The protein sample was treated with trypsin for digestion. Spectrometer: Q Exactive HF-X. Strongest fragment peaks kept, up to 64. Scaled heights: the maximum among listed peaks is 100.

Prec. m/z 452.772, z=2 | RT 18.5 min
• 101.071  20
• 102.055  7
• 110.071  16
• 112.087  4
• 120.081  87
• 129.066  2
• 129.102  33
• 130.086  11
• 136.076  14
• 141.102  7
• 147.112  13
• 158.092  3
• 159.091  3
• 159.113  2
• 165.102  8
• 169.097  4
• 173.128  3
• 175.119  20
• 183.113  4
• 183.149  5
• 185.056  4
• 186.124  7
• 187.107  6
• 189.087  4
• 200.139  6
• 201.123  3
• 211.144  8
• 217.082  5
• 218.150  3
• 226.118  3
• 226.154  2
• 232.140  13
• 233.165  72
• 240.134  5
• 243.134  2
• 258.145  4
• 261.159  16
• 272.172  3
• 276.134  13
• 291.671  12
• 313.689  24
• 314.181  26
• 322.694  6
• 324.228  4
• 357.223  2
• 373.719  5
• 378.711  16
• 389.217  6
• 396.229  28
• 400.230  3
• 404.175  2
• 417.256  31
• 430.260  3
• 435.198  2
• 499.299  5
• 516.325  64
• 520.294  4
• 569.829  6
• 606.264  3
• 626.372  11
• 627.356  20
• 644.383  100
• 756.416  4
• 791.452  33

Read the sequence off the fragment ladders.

Precursor neutral mass is 903.529 Da (m/z 452.772, charge state 2+).

y series, C-terminal end first, starting from the mass of water plus a proton (19.018):
y1 175.119: +156.101 = R
y2 232.140: +57.021 = G
y3 417.256: +185.116 = K(+57.02)
y4 516.325: +99.069 = V
y5 644.383: +128.058 = Q
y6 791.452: +147.069 = F
From the final y ion to the full peptide (MH+): 113.08 = L/I

From the N-terminus, the b series, with one proton (1.007) as its origin:
b2 261.159: +260.152 = perhaps F + L/I (order unknown)
b3 389.217: +128.058 = Q

LFQVK[Carbamidomethyl]GR matches; calculated mass 903.529 Da. The masses do not tell L from I, so that choice is not read from the ladders.

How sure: 90%
Matched peaks: 101.071 [immonium Q] | 112.087 [immonium R-17] | 120.081 [immonium F] | 158.092 [y1-17] | 175.119 [y1] | 232.140 [y2] | 233.165 [a2] | 261.159 [b2] | 276.134 [int FQ] | 314.181 [y5-17^2] | 322.694 [y5^2] | 389.217 [b3] | 396.229 [y6^2] | 400.230 [y3-17] | 417.256 [y3] | 499.299 [y4-17] | 516.325 [y4] | 627.356 [y5-17] | 644.383 [y5] | 791.452 [y6]